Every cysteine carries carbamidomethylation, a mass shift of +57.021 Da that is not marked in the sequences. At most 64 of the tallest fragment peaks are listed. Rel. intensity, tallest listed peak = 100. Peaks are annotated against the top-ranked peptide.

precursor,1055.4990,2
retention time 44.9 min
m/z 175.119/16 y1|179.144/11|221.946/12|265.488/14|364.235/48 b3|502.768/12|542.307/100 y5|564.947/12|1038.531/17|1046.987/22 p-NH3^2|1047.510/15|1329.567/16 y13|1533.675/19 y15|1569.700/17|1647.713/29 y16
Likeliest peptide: ILHVNGFNGEGGEEDPQAAR
Estimated confidence: 90%
Modified residues: none
Calculated monoisotopic mass: 2108.9875 Da
Matched intensity: 69%
Bond coverage: 6 of 19
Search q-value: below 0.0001
Observed mass: 2108.983 Da

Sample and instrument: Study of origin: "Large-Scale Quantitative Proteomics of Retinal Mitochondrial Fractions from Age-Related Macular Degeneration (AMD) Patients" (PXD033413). The analysed material came from Homo sapiens. Conditions of this sample: material: retinal pigment epithelium, organelle-enriched fraction; clinical group: no AMD (Minnesota Grading System stage 1). The digesting enzyme was trypsin. The spectra were recorded on Orbitrap Fusion Lumos.